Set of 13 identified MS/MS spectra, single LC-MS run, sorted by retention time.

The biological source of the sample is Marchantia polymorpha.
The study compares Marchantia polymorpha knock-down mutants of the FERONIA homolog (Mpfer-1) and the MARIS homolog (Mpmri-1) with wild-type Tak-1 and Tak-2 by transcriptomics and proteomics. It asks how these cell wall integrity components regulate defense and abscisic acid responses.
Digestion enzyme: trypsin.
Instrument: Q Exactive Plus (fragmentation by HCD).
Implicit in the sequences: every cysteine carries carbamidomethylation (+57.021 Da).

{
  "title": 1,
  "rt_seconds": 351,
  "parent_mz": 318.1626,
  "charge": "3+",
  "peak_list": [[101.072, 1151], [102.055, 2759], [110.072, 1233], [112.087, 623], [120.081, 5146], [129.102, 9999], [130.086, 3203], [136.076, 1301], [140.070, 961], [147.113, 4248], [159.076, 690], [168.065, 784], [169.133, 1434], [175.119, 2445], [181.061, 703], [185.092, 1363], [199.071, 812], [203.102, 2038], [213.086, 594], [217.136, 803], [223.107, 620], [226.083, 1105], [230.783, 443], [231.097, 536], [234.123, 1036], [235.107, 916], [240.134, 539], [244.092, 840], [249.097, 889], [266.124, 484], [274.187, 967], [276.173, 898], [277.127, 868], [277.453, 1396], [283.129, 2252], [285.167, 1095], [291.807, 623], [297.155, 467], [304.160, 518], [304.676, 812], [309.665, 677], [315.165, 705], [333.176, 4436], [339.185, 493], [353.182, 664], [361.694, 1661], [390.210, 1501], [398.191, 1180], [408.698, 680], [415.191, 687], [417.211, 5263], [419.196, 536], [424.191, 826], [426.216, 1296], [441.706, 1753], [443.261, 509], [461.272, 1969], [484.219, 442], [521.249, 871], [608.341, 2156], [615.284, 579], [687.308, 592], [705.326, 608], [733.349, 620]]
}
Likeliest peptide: TENFKGEK
Est. probability: 0.99
Peak labels: 102.055 is imm E, 120.081 is imm F, 129.102 is y1-18, 130.086 is y1-17, 147.113 is y1, 203.102 is a2, 213.086 is b2-18, 231.097 is b2, 304.676 is y5^2, 315.165 is y3-18, 333.176 is y3, 353.182 is y6-17^2, 361.694 is y6^2, 390.210 is int(NFK), 417.211 is y7-18^2, 426.216 is y7^2, 443.261 is y4-18, 461.272 is y4, 608.341 is y5

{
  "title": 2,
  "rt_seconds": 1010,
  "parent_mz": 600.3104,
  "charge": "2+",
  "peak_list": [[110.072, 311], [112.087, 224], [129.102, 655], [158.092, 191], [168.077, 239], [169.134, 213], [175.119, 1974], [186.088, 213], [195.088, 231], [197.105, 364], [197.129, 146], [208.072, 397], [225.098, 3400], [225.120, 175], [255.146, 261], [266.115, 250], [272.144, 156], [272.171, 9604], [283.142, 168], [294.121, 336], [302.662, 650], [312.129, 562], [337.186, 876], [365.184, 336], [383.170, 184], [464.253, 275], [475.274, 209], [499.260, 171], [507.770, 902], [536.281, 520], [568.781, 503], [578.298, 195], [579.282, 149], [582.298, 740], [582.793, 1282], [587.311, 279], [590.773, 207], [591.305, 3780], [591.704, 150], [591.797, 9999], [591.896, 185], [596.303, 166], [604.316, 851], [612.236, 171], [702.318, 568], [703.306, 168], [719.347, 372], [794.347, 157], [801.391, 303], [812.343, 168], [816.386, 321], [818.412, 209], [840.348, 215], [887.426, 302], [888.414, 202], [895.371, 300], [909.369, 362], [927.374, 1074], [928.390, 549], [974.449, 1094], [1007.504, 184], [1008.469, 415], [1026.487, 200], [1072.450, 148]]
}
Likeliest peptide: QGPVVDESGRR
Est. probability: 0.99
Peak labels: 112.087 is imm R-17, 158.092 is a2, 168.077 is b2-18, 169.134 is int(PV-28), 175.119 is y1, 186.088 is b2, 197.129 is int(PV), 255.146 is a3, 266.115 is b3-17, 283.142 is b3, 302.662 is y5^2, 365.184 is b4-17, 464.253 is b5-17, 475.274 is y4, 499.260 is y9-17^2, 507.770 is y9^2, 536.281 is y10^2, 578.298 is b6-18, 579.282 is b6-17, 591.305 is parent-18^2, 591.797 is parent-17^2, 596.303 is b6, 604.316 is y5, 702.318 is y6-17, 719.347 is y6, 801.391 is y7-17, 818.412 is y7, 1008.469 is b10-17

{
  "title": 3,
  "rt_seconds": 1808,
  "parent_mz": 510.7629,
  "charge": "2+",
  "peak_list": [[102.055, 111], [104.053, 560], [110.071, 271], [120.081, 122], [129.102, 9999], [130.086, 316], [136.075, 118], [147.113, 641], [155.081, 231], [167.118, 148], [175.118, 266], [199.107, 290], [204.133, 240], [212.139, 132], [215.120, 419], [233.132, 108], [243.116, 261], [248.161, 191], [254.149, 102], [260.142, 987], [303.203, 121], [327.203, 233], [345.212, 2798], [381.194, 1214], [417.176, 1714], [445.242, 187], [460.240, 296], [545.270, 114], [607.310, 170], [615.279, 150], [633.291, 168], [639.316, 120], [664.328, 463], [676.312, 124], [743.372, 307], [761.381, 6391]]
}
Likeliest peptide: MKPGFDPTK
Est. probability: 0.99
Peak labels: 104.053 is imm M, 120.081 is imm F, 129.102 is y1-18, 130.086 is y1-17, 147.113 is y1, 155.081 is int(PG), 199.107 is int(PT), 243.116 is b2-17, 248.161 is y2, 260.142 is b2, 327.203 is y3-18, 345.212 is y3, 381.194 is y7^2, 417.176 is int(PGFD), 445.242 is y8^2, 460.240 is y4, 607.310 is y5, 615.279 is int(PGFDPT), 664.328 is y6, 676.312 is b6, 743.372 is y7-18, 761.381 is y7

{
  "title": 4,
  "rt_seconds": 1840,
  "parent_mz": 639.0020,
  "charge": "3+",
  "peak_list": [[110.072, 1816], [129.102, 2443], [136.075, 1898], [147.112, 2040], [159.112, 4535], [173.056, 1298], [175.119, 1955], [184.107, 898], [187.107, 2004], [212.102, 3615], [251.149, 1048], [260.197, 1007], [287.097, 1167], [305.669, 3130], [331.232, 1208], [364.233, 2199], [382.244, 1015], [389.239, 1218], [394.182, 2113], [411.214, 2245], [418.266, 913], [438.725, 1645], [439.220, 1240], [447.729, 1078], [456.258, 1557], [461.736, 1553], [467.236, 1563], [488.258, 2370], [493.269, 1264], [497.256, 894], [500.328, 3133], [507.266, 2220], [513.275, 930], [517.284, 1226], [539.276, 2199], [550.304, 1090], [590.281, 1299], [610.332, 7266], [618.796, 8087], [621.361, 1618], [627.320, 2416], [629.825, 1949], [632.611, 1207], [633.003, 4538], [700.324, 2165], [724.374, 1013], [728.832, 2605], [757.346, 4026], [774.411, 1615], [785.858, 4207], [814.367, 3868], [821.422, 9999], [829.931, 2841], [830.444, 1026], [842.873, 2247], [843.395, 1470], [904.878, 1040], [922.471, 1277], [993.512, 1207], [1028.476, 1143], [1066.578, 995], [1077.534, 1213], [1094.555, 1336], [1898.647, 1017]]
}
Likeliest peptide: QQARPQGQVTPNPGPPSR
Est. probability: 0.99
Peak labels: 175.119 is y1, 305.669 is y6^2, 411.214 is y8^2, 438.725 is b8-18^2, 439.220 is b8-17^2, 447.729 is b8^2, 456.258 is y4, 461.736 is y9^2, 467.236 is b4-17, 488.258 is b9-18^2, 497.256 is b9^2, 513.275 is y5, 539.276 is b10-17^2, 610.332 is y6, 633.003 is parent-18^3, 724.374 is y7, 821.422 is y8, 829.931 is y16^2, 922.471 is y9, 993.512 is b9, 1077.534 is b10-17, 1094.555 is b10

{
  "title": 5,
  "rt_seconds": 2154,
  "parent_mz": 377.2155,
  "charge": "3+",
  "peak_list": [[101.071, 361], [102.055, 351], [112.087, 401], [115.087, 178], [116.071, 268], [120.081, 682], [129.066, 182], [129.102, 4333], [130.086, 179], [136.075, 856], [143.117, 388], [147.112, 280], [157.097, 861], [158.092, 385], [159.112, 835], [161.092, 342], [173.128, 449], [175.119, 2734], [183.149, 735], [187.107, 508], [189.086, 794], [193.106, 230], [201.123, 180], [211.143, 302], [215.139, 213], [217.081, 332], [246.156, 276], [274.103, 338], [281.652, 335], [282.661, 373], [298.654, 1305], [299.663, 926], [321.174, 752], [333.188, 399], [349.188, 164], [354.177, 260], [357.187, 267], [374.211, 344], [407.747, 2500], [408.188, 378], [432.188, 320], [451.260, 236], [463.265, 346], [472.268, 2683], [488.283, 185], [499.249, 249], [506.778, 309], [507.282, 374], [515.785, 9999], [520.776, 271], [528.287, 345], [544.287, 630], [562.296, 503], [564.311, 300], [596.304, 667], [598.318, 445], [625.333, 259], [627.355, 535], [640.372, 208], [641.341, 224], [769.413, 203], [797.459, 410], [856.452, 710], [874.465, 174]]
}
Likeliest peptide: VSEGIVRVDR
Est. probability: 0.90
Peak labels: 102.055 is imm E, 112.087 is imm R-17, 158.092 is y1-17, 159.112 is a2, 175.119 is y1, 187.107 is b2, 189.086 is int(SE-28), 217.081 is int(SE), 274.103 is int(SEG), 407.747 is y7^2, 463.265 is y8-18^2, 472.268 is y8^2, 506.778 is y9-18^2, 507.282 is y9-18^2 M+1, 515.785 is y9^2, 528.287 is y4-17, 627.355 is y5-17, 797.459 is y7-17

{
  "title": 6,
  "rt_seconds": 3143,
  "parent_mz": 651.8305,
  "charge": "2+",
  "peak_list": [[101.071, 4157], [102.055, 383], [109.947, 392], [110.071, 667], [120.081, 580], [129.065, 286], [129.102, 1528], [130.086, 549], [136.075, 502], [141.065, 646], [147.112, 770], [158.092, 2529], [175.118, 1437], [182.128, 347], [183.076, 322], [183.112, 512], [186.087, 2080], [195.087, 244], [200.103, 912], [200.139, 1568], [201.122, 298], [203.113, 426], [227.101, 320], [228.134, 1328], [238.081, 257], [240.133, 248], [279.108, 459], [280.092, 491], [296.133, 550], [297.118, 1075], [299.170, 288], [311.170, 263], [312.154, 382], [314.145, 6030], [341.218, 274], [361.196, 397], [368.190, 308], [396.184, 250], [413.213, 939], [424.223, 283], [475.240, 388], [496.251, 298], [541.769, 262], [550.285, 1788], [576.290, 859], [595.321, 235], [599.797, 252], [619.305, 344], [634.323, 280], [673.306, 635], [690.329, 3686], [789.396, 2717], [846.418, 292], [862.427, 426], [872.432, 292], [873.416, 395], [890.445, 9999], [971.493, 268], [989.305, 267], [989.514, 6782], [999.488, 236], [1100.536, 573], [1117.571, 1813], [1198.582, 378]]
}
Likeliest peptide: NAQVTVNTNWR
Est. probability: 0.99
Peak labels: 101.071 is imm Q, 158.092 is a2, 175.118 is y1, 183.112 is int(VT-18), 186.087 is b2, 200.103 is int(AQ), 200.139 is int(QV-28), 201.122 is int(VT), 228.134 is int(QV), 296.133 is b3-18, 297.118 is b3-17, 299.170 is int(AQV), 314.145 is b3, 361.196 is y2, 396.184 is b4-17, 413.213 is b4, 475.240 is y3, 496.251 is b5-18, 550.285 is y9-18^2, 576.290 is y4, 595.321 is b6-18, 673.306 is y5-17, 690.329 is y5, 789.396 is y6, 872.432 is y7-18, 873.416 is y7-17, 890.445 is y7, 989.514 is y8, 1100.536 is y9-17, 1117.571 is y9

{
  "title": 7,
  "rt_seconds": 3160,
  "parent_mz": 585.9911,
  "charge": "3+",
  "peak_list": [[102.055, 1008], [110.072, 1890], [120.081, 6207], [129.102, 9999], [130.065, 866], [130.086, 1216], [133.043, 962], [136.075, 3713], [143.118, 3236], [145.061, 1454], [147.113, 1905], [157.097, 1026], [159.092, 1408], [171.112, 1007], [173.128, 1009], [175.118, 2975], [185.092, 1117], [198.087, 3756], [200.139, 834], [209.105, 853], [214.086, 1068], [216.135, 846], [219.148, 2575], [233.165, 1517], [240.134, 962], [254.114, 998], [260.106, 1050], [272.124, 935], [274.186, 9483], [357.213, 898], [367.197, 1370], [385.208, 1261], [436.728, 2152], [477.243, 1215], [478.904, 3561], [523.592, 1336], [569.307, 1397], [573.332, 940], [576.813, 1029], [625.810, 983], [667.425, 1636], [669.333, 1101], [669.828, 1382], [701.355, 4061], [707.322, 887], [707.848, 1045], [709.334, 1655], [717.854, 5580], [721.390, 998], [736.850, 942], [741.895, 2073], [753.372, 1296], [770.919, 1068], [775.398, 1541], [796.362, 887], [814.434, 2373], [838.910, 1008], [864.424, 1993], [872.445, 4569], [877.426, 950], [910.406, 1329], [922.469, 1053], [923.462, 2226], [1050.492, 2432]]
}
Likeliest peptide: KSVLQAEKPSDLADVR
Est. probability: 0.99
Peak labels: 102.055 is imm E, 175.118 is y1, 216.135 is b2, 274.186 is y2, 436.728 is y8^2, 573.332 is y5, 721.390 is y13^2, 741.895 is b14^2, 770.919 is y14^2, 775.398 is y7, 814.434 is y15^2, 872.445 is y8

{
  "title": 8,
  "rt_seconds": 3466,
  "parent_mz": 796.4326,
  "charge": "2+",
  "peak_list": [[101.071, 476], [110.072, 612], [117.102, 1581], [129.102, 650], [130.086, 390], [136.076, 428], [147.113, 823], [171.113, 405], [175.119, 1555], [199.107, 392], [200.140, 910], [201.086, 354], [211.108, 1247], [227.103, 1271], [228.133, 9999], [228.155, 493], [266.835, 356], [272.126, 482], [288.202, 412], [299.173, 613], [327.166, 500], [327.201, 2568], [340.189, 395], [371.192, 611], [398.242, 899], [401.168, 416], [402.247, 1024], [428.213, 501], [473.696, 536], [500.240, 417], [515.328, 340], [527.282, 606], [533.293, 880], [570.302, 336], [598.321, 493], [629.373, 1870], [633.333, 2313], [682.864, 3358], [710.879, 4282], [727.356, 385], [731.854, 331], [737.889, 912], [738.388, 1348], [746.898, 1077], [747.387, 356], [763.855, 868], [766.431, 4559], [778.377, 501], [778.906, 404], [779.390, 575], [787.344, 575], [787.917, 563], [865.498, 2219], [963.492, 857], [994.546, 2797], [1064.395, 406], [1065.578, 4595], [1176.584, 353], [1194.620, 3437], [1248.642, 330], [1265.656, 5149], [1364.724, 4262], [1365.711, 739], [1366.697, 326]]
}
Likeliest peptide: VQVAEAEVHNINIR
Est. probability: 0.99
Peak labels: 101.071 is imm Q, 110.072 is imm H, 171.113 is int(VA), 175.119 is y1, 200.140 is a2, 201.086 is int(AE), 211.108 is b2-17, 228.133 is b2, 272.126 is int(AEA), 288.202 is y2, 299.173 is int(QVA), 327.201 is b3, 371.192 is int(VAEA), 398.242 is b4, 401.168 is int(AEAE), 402.247 is y3, 428.213 is int(QVAE), 515.328 is y4, 527.282 is b5, 533.293 is y9^2, 598.321 is b6, 629.373 is y5, 633.333 is y11^2, 682.864 is y12^2, 727.356 is b7, 737.889 is y13-18^2, 738.388 is y13-17^2, 746.898 is y13^2, 766.431 is y6, 787.917 is parent-17^2, 865.498 is y7, 963.492 is b9, 994.546 is y8, 1065.578 is y9, 1194.620 is y10, 1248.642 is y11-17, 1265.656 is y11, 1364.724 is y12

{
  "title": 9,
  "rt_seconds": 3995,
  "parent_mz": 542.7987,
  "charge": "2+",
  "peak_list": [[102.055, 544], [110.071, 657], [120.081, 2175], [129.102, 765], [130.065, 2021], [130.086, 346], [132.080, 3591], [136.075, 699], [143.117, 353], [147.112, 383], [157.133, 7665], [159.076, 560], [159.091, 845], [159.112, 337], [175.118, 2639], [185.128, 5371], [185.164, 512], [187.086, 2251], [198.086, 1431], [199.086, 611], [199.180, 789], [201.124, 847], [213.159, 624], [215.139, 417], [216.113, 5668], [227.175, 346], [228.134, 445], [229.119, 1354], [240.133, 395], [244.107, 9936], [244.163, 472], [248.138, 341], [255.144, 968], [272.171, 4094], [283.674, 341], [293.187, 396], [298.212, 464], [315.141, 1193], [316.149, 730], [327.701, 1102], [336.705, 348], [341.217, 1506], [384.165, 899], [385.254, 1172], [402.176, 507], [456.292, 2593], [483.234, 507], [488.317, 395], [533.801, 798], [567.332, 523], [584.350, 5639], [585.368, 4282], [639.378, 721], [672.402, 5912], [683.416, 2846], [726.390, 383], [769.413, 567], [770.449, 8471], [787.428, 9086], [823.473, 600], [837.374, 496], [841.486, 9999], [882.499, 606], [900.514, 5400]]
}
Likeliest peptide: GWASVQALPR
Est. probability: 0.99
Peak labels: 157.133 is int(AL-28), 159.076 is int(AS), 159.091 is imm W, 175.118 is y1, 185.128 is int(AL), 216.113 is a2, 228.134 is int(VQ), 244.107 is b2, 255.144 is y2-17, 272.171 is y2, 315.141 is b3, 384.165 is b4-18, 385.254 is y3, 402.176 is b4, 456.292 is y4, 483.234 is b5-18, 584.350 is y5, 683.416 is y6, 770.449 is y7, 823.473 is y8-18, 841.486 is y8

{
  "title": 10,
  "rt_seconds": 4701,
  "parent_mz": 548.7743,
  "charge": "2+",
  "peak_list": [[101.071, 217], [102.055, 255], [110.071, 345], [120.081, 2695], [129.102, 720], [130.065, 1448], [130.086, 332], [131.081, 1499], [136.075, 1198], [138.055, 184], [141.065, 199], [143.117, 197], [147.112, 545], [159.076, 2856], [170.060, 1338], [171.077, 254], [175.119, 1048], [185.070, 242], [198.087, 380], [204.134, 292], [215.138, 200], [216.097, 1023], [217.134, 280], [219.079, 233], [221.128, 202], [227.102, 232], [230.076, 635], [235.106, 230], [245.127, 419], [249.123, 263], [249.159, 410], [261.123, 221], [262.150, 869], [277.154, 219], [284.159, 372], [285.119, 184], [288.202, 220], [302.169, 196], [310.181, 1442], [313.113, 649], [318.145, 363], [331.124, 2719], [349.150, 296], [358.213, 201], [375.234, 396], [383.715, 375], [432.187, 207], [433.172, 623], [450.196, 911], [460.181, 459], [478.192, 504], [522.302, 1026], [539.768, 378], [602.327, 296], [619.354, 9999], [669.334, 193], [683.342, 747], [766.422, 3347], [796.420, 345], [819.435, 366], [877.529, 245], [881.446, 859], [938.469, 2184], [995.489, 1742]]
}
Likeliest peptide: TGGDFPFLSR
Est. probability: 0.99
Peak labels: 120.081 is imm F, 131.081 is a2, 141.065 is b2-18, 159.076 is b2, 175.119 is y1, 198.087 is b3-18, 216.097 is b3, 230.076 is int(GGD), 245.127 is y2-17, 262.150 is y2, 310.181 is y5^2, 313.113 is b4-18, 331.124 is b4, 358.213 is int(PFL), 375.234 is y3, 383.715 is y6^2, 450.196 is a5, 460.181 is b5-18, 478.192 is b5, 522.302 is y4, 539.768 is parent-18^2, 602.327 is y5-17, 619.354 is y5, 766.422 is y6, 881.446 is y7, 938.469 is y8, 995.489 is y9

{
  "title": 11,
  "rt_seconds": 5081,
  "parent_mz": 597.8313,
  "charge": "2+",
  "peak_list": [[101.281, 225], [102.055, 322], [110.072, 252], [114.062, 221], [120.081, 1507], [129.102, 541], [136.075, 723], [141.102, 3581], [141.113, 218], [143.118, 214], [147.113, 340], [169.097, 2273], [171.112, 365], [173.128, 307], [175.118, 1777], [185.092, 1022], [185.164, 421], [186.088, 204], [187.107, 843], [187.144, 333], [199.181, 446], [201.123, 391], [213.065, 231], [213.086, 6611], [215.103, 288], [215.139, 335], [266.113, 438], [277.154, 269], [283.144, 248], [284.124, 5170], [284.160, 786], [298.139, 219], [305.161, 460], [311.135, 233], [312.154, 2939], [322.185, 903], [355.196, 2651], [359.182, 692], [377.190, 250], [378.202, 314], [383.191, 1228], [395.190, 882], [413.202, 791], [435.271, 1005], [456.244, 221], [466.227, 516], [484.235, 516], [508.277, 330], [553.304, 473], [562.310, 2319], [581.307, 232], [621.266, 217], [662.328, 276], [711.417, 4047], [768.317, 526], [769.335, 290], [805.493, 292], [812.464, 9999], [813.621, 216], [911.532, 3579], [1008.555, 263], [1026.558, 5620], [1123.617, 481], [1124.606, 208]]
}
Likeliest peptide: APDVTIYIFR
Est. probability: 0.99
Peak labels: 120.081 is imm F, 136.075 is imm Y, 141.102 is a2, 169.097 is b2, 173.128 is int(VT-28), 175.118 is y1, 185.092 is int(PD-28), 187.107 is int(DV-28), 187.144 is int(TI-28), 201.123 is int(VT), 213.086 is int(PD), 215.103 is int(DV), 215.139 is int(TI), 266.113 is b3-18, 277.154 is int(IY), 284.124 is b3, 305.161 is y2-17, 312.154 is int(PDV), 322.185 is y2, 355.196 is a4, 378.202 is int(TIY), 383.191 is b4, 413.202 is int(PDVT), 435.271 is y3, 456.244 is a5, 466.227 is b5-18, 484.235 is b5, 553.304 is y9-18^2, 562.310 is y9^2, 581.307 is y4-17, 711.417 is y5, 812.464 is y6, 911.532 is y7, 1008.555 is y8-18, 1026.558 is y8, 1123.617 is y9

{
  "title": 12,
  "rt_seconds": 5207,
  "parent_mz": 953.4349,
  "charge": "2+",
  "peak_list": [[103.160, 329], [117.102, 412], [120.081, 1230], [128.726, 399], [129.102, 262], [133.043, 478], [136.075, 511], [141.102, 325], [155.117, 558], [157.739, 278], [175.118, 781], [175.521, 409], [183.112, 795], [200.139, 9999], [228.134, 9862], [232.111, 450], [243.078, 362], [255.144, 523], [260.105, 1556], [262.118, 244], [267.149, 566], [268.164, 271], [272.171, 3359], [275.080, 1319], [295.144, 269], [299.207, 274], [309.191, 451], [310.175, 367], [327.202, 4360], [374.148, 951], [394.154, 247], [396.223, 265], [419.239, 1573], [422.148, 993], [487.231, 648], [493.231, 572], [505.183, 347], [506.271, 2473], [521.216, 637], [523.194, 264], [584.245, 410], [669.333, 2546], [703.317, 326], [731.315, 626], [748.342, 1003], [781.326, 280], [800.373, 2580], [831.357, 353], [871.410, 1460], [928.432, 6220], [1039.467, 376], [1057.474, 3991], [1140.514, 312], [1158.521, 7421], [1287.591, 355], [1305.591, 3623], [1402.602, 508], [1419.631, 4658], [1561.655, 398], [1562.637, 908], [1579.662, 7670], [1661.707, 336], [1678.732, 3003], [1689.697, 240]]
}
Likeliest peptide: NIVCNFTEGAMYSFPR
Est. probability: 0.99
Peak labels: 120.081 is imm F, 133.043 is imm C(cam), 136.075 is imm Y, 175.118 is y1, 200.139 is a2, 228.134 is b2, 232.111 is int(VC-28), 255.144 is y2-17, 260.105 is int(VC), 262.118 is int(NF), 272.171 is y2, 275.080 is int(CN), 299.207 is a3, 309.191 is b3-18, 310.175 is b3-17, 327.202 is b3, 374.148 is int(VCN), 419.239 is y3, 422.148 is int(CNF), 487.231 is b4, 506.271 is y4, 521.216 is int(VCNF), 523.194 is int(CNFT), 584.245 is b5-17, 669.333 is y5, 731.315 is b6-17, 748.342 is b6, 781.326 is y13-18^2, 800.373 is y6, 831.357 is y14-17^2, 871.410 is y7, 928.432 is y8, 1039.467 is y9-18, 1057.474 is y9, 1140.514 is y10-18, 1158.521 is y10, 1305.591 is y11, 1402.602 is y12-17, 1419.631 is y12, 1561.655 is y13-18, 1562.637 is y13-17, 1579.662 is y13, 1661.707 is y14-17, 1678.732 is y14

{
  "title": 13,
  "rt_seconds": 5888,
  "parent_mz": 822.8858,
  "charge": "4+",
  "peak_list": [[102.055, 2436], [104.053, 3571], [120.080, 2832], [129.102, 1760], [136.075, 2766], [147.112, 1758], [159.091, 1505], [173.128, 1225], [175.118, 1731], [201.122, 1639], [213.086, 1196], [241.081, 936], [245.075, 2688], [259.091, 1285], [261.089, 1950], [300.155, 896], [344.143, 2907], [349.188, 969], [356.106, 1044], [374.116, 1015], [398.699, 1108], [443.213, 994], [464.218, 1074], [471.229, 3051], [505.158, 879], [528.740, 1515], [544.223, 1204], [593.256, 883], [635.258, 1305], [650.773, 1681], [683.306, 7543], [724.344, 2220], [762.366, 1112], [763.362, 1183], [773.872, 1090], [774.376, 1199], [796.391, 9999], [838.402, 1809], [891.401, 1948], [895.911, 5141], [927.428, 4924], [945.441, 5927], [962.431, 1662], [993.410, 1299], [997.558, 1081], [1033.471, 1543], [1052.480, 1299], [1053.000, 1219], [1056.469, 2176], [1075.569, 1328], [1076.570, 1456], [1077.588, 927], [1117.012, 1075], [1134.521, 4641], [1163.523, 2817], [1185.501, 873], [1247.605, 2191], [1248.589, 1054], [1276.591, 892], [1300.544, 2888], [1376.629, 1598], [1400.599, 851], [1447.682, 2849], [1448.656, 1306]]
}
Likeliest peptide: RAENPDLMEEDVVDEVAEITAAHFEEAMK
Est. probability: 0.90
Peak labels: 102.055 is imm E, 104.053 is imm M, 120.080 is imm F, 129.102 is y1-18, 147.112 is y1, 213.086 is int(PD), 241.081 is int(EE-18), 245.075 is int(ED), 259.091 is int(EE), 261.089 is int(ME), 300.155 is int(EVA), 344.143 is int(EDV), 349.188 is y3, 356.106 is int(EED-18), 374.116 is int(EED), 398.699 is b7^2, 443.213 is int(EDVV), 464.218 is b8^2, 471.229 is b4, 505.158 is int(MEED), 528.740 is b9^2, 593.256 is b10^2, 650.773 is b11^2, 683.306 is b6, 724.344 is y13^2, 773.872 is y14^2, 774.376 is y14^2 M+1, 796.391 is b7, 838.402 is y15^2, 891.401 is y7, 895.911 is y16^2, 927.428 is b8, 945.441 is y17^2, 962.431 is y8, 1033.471 is y9, 1052.480 is y19^2, 1056.469 is b9, 1117.012 is y20^2, 1134.521 is y10, 1185.501 is b10, 1247.605 is y11, 1300.544 is b11, 1376.629 is y12, 1447.682 is y13